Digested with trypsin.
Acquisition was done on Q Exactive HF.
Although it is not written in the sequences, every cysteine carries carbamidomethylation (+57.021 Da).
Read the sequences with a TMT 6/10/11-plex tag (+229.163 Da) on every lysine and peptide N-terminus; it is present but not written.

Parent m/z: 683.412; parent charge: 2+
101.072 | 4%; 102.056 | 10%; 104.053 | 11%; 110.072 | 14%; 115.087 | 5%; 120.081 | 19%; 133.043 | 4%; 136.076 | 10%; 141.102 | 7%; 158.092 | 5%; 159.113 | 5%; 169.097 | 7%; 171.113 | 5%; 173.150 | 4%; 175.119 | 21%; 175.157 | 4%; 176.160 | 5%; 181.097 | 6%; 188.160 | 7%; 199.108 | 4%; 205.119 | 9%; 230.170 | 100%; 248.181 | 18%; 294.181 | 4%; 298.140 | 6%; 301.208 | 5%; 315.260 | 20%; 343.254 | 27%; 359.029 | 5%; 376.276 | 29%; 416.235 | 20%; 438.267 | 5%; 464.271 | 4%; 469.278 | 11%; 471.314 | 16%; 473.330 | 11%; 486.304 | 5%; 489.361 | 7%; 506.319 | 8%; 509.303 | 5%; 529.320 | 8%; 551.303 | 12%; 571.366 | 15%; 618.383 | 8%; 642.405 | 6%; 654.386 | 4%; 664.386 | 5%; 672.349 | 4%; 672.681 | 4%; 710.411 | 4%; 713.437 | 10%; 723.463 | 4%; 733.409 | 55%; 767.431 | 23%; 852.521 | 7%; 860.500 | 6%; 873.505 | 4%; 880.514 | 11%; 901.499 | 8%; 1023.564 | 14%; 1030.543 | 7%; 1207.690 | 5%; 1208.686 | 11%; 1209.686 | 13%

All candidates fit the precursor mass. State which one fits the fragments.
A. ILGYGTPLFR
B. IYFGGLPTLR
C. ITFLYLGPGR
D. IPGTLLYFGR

B - IYFGGLPTLR.

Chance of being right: 99%
Assignments:
- 175.12: y1
- 486.30: y4
- 713.44: y7
- 860.50: y8
- 1023.56: y9
- 343.25: b1
- 506.32: b2
- 710.41: b4
- 767.43: b5
- 880.51: b6
- 158.09: y1-NH3
- 469.28: y4-NH3
- 315.26: a1
- 852.52: a6
- 120.08: imm F
- 136.08: imm Y
- 230.17: whole tag
Likely also present: IQFDPAEMSV, charge 2, m/z 683.35; its peaks: y2 205.12, b2 471.31, b3 618.38, b4 733.41, b6 901.50, b7 1030.54